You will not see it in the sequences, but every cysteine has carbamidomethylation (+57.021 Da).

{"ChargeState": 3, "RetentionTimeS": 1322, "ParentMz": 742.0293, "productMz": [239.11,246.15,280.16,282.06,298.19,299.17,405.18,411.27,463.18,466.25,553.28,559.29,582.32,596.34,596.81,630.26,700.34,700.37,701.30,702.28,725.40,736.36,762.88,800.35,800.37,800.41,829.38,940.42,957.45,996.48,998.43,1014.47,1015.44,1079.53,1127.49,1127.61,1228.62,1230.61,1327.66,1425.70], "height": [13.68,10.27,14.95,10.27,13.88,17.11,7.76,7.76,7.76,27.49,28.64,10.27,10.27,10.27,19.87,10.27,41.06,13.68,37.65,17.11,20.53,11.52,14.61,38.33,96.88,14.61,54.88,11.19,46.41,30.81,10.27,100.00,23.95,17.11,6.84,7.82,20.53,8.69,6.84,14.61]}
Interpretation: THLM[Dioxidation]DAVPVTLGQEFSGYAR
Assignment confidence: fairly confident, 85%
Close rivals: n/a
Formula: C97H150N26O32S | Theoretical neutral mass: 2223.0630 Da | Intensity explained: 72%
Ions assigned:
b2: 239.11
y2: 246.15
int LGQ: 299.17
int QEF: 405.18
int PVTL: 411.27
y4: 466.25
y5: 553.28
int PVTLGQ: 596.34
b11-H2O^2: 596.81
b5: 630.26
y6: 700.34
b6: 701.30
prec-NH3^3: 736.36
b14^2: 762.88
b7: 800.37
y7: 829.38
y8-NH3: 940.42
y8: 957.45
b9: 996.48
y9: 1014.47
b10-H2O: 1079.53
y11: 1228.62
y12: 1327.66

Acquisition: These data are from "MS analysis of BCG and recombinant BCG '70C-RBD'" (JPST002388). Experimental condition: organism: Mycobacterium bovis BCG; medium: Sauton medium; extract: SDS-PAGE gel band, in-gel trypsin digest. Enzymatic digestion was performed using trypsin. MS/MS acquired on TripleTOF 5600.